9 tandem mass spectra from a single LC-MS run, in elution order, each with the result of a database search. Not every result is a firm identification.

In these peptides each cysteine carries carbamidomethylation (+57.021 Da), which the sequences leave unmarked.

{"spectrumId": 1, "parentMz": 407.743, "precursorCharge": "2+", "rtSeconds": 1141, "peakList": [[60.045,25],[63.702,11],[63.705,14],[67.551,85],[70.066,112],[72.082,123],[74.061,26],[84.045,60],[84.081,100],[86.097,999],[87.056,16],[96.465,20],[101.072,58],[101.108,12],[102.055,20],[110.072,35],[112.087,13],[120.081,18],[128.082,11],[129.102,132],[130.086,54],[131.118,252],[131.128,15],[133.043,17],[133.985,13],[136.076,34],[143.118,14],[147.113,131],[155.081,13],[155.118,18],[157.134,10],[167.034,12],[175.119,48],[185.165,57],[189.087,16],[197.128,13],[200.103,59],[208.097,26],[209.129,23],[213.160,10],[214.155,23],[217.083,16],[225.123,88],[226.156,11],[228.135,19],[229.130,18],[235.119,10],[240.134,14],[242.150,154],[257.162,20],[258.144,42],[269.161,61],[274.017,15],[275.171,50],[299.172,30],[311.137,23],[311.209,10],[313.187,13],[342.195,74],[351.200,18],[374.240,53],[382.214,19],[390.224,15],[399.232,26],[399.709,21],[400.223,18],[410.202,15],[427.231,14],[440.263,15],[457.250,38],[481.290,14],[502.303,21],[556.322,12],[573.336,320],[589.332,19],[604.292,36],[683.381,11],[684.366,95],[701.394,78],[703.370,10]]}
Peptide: LQAQVQK
Reliability: 90%
Alternative assignments: -
Cleavages seen: 6 of 6
Annotation: 72.082 [immonium V] | 84.045 [immonium Q-NH3] | 84.081 [immonium K-NH3] | 86.097 [immonium L/I] | 101.072 [immonium Q] | 101.108 [immonium K] | 129.102 [y1-H2O] | 130.086 [y1-NH3] | 147.113 [y1] | 200.103 [int QA] | 214.155 [a2] | 225.123 [b2-NH3] | 228.135 [int QV] | 242.150 [b2] | 257.162 [y2-H2O] | 258.144 [y2-NH3] | 275.171 [y2] | 299.172 [int AQV] | 313.187 [b3] | 351.200 [y6(2+)] | 374.240 [y3] | 399.232 [parent-NH3(2+)] | 427.231 [int QAQV] | 502.303 [y4] | 573.336 [y5] | 684.366 [y6-NH3] | 701.394 [y6]

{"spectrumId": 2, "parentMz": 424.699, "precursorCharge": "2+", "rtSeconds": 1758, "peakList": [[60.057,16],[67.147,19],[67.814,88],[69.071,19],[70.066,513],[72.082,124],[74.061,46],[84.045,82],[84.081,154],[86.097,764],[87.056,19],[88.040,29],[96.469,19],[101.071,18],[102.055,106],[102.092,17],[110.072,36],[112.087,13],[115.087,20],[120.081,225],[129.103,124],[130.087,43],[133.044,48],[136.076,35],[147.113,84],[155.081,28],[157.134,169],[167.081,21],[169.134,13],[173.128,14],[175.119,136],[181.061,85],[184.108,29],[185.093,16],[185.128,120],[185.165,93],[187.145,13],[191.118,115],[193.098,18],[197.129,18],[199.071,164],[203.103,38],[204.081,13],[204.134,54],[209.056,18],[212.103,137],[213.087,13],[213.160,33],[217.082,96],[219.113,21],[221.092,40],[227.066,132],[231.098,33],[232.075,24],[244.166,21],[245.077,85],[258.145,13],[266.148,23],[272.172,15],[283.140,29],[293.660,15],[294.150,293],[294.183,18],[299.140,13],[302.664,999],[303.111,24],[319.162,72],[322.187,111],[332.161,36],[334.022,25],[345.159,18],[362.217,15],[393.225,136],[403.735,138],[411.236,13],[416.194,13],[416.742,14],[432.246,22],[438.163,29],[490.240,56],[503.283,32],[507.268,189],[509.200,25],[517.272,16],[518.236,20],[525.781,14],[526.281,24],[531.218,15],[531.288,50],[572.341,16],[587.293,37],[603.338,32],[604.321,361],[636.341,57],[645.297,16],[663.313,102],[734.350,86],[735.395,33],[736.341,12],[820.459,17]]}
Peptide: EDPNAFR
Reliability: 90%
Alternative assignments: -
Cleavages seen: 5 of 6
Annotation: 70.066 [immonium P] | 84.045 [immonium E-H2O] | 87.056 [immonium N] | 88.040 [immonium D] | 102.055 [a1] | 112.087 [immonium R-NH3] | 120.081 [immonium F] | 175.119 [y1] | 184.108 [int PN-CO] | 185.093 [int DP-CO] | 191.118 [int AF-CO] | 212.103 [int PN] | 213.087 [int DP] | 217.082 [a2] | 219.113 [int AF] | 227.066 [b2-H2O] | 245.077 [b2] | 283.140 [int PNA] | 294.150 [y5-NH3(2+)] | 302.664 [y5(2+)] | 322.187 [y2] | 393.225 [y3] | 438.163 [b4-H2O] | 490.240 [y4-NH3] | 507.268 [y4] | 509.200 [b5-H2O] | 587.293 [y5-NH3] | 604.321 [y5]

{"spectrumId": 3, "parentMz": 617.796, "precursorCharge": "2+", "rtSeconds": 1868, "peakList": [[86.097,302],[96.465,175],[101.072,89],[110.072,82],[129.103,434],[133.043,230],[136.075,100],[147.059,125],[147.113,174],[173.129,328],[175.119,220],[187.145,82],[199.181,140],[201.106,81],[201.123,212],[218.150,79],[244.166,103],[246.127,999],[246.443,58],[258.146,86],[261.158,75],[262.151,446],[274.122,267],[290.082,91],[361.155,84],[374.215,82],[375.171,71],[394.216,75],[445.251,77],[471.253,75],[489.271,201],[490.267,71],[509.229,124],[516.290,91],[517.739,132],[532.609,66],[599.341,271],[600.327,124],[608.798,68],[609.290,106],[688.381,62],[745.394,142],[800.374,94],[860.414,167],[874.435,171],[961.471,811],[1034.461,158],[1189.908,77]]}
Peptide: SLCEQTAAAGAR
Reliability: 95%
Alternative assignments: -
Cleavages seen: 7 of 11
Annotation: 86.097 [immonium L/I] | 101.072 [immonium Q] | 133.043 [immonium C(cam)] | 173.129 [a2] | 175.119 [y1] | 201.123 [b2] | 361.155 [b3] | 374.215 [y4] | 445.251 [y5] | 509.229 [y10-NH3(2+)] | 516.290 [y6] | 517.739 [y10(2+)] | 608.798 [parent-H2O(2+)] | 609.290 [parent-NH3(2+)] | 745.394 [y8] | 874.435 [y9] | 1034.461 [y10]

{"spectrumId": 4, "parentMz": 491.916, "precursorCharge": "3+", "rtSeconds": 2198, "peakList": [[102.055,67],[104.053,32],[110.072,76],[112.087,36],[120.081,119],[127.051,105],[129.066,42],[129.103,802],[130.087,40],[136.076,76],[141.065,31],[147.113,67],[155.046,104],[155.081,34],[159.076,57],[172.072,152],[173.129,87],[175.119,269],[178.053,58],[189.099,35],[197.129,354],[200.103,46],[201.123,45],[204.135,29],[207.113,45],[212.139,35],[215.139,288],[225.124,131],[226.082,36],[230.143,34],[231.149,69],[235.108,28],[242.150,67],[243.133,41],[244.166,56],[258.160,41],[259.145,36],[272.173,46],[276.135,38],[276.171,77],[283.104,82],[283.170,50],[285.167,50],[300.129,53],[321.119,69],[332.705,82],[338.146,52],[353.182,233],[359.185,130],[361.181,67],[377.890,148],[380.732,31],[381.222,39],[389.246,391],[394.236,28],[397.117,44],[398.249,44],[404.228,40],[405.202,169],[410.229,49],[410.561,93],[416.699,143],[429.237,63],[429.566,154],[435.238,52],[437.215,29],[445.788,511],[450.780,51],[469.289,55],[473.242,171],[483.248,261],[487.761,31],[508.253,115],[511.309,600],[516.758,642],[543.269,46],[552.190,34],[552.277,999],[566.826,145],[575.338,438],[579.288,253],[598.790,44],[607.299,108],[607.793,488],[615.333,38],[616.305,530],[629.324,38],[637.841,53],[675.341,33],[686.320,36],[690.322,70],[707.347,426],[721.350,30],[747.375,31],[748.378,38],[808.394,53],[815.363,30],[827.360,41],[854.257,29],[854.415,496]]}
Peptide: ELQASIDEEQRR
Reliability: 98%
Alternative assignments: -
Cleavages seen: 8 of 11
Annotation: 102.055 [a1] | 112.087 [immonium R-NH3] | 175.119 [y1] | 215.139 [a2] | 225.124 [b2-H2O] | 230.143 [y3(2+)] | 243.133 [b2] | 353.182 [b3-H2O] | 359.185 [y5(2+)] | 416.699 [y6(2+)] | 473.242 [y7(2+)] | 516.758 [y8(2+)] | 543.269 [y9-H2O(2+)] | 552.277 [y9(2+)] | 607.299 [y10-H2O(2+)] | 607.793 [y10-NH3(2+)] | 616.305 [y10(2+)] | 815.363 [y6-NH3]
Likely interfering peptide: KFQAAFDR [z=2] - 276.171 [b2] | 404.228 [b3] | 437.215 [y3] | 508.253 [y4] | 579.288 [y5] | 707.347 [y6] | 854.415 [y7]

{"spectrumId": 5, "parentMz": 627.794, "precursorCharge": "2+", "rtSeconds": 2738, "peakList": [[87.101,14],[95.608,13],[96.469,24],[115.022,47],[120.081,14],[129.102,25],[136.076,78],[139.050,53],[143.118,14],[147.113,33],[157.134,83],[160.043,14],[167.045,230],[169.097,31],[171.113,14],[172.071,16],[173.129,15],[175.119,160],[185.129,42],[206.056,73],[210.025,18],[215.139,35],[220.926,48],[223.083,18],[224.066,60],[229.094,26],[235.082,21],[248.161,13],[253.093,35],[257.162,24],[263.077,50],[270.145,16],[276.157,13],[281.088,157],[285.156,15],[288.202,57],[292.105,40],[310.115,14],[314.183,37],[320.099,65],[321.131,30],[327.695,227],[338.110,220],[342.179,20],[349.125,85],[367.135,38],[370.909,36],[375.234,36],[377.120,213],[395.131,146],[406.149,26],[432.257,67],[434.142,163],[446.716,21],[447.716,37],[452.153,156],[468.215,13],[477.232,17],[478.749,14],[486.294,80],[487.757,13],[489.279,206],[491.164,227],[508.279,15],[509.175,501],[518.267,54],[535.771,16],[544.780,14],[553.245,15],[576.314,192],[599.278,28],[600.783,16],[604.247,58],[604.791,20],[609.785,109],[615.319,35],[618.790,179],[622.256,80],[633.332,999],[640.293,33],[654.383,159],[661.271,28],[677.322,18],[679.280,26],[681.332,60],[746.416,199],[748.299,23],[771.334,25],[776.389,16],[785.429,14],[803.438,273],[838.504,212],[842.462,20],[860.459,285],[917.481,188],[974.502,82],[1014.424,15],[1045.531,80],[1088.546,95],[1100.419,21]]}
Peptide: none found

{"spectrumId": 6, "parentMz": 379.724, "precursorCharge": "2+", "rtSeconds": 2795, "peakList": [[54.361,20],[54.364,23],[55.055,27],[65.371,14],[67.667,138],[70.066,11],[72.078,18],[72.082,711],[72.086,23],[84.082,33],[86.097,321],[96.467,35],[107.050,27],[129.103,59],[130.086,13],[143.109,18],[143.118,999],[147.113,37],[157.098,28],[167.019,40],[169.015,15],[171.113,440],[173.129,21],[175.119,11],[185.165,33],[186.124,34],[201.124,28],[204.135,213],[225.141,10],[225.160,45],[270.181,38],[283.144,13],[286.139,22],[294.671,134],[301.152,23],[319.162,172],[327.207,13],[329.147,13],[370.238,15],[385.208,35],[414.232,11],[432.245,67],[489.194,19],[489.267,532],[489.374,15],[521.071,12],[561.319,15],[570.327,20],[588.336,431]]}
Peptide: GLVGIDGK
Reliability: 95%
Alternative assignments: -
Cleavages seen: 6 of 7
Annotation: 72.082 [immonium V] | 84.082 [immonium K-NH3] | 86.097 [immonium L/I] | 129.103 [y1-H2O] | 130.086 [y1-NH3] | 143.118 [a2] | 147.113 [y1] | 157.098 [int VG] | 171.113 [b2] | 186.124 [y2-H2O] | 204.135 [y2] | 270.181 [b3] | 286.139 [int GID] | 294.671 [y6(2+)] | 301.152 [y3-H2O] | 319.162 [y3] | 385.208 [int VGID] | 414.232 [y4-H2O] | 432.245 [y4] | 489.267 [y5] | 570.327 [y6-H2O] | 588.336 [y6]

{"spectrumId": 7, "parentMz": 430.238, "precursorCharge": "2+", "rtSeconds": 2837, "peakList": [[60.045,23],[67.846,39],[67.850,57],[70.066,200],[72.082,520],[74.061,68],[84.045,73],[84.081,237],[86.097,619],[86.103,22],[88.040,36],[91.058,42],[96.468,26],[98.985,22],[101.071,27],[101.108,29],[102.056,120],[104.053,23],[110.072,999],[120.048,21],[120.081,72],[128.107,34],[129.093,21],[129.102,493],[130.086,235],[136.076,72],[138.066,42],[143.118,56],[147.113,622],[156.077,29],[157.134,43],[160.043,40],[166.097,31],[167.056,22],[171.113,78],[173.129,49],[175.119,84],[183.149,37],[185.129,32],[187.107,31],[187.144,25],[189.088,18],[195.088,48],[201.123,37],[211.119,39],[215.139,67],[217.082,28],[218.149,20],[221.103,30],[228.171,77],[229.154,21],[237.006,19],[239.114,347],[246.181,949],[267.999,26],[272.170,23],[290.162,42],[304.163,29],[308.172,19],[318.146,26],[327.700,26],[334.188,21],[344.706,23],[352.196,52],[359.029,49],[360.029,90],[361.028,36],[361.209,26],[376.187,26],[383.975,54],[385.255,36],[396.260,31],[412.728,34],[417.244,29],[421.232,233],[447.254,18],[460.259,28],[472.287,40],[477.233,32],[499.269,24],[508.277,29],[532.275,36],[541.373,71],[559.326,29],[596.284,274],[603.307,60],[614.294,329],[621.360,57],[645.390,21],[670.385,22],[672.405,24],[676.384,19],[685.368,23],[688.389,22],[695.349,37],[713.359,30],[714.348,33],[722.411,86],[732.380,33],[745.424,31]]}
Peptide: unknown
Seems to contain ions of: KLAM[+15.9949]VEADLER [z=3] - 175.119 [y1] | 304.163 [y2] | 417.244 [y3] | 460.259 [b4] | 532.275 [y4] | 559.326 [b5] | 603.307 [y5]

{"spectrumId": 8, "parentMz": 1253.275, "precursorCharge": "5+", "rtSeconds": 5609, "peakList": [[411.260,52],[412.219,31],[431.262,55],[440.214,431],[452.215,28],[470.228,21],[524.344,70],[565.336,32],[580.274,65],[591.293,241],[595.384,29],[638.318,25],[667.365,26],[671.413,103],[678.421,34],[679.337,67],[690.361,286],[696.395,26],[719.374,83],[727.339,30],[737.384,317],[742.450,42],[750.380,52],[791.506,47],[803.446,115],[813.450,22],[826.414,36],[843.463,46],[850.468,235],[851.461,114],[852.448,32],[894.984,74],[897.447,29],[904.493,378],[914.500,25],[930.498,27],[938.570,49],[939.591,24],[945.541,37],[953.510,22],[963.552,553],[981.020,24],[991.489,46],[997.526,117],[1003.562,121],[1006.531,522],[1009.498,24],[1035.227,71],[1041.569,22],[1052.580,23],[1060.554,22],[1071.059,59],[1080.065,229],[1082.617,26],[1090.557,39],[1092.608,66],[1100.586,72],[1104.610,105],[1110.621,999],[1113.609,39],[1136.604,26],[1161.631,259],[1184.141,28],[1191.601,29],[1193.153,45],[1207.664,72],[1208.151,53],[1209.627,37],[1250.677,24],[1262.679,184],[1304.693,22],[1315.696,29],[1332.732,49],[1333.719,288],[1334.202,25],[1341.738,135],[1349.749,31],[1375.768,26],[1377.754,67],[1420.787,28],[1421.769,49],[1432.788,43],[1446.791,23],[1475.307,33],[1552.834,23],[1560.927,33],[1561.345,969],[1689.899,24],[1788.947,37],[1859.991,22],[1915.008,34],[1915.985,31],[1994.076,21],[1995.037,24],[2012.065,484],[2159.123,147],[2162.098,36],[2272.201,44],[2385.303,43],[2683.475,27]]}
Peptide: no peptide assigned

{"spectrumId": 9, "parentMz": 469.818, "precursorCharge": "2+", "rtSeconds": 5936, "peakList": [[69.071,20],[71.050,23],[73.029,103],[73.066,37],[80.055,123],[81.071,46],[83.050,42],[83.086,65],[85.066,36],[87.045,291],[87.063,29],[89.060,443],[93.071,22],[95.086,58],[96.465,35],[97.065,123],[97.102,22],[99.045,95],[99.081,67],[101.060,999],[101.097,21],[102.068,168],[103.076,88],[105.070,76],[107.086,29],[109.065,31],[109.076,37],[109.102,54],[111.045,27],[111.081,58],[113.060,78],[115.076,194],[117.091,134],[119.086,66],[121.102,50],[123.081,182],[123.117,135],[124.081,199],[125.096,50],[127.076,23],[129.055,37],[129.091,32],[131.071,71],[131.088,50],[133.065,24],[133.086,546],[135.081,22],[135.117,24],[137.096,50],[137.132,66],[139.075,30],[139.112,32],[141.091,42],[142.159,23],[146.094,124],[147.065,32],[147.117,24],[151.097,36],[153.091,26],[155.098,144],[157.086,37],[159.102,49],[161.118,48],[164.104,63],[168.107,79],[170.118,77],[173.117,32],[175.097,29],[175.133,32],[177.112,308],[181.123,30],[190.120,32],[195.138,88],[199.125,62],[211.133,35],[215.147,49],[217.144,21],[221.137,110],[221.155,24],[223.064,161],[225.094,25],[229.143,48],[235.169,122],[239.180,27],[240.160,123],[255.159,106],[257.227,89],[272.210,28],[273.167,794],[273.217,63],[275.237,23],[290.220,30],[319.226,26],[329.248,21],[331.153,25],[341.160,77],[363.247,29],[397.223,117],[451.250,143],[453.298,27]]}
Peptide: no peptide assigned

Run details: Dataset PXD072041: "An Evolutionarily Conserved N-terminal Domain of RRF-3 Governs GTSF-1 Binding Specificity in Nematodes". Species in the dataset: Caenorhabditis briggsae and Pristionchus pacificus. Protease used: trypsin. The peptide ions were fragmented by HCD; the mass spectrometer was Q Exactive Plus.